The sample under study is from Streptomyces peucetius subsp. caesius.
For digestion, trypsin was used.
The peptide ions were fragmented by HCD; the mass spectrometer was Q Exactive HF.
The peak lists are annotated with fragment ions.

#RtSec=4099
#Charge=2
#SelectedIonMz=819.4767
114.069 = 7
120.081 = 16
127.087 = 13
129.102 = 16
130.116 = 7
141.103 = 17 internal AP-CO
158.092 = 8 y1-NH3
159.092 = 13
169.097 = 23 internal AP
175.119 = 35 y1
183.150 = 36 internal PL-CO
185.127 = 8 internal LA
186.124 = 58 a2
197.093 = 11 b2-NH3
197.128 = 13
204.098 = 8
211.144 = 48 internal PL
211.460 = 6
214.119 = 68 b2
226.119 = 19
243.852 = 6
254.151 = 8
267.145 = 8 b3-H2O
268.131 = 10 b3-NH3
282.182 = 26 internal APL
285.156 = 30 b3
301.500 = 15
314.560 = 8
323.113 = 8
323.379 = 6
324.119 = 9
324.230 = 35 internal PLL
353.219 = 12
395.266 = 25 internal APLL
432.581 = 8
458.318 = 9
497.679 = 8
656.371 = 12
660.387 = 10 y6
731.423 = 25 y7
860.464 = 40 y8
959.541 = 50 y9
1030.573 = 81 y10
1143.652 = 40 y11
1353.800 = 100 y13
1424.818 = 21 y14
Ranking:
  NVAPLLAVEAMAVALR (99%)
Modifications: none
Elemental formula: C73H128N20O20S
Calculated mass: 1636.9334 Da
Precursor mass error: +3.3 ppm
Matched intensity: 78%
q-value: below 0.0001
Measured neutral mass: 1636.939 Da
Residues the ladder does not order: N1-V2, P4-L5, M11-L15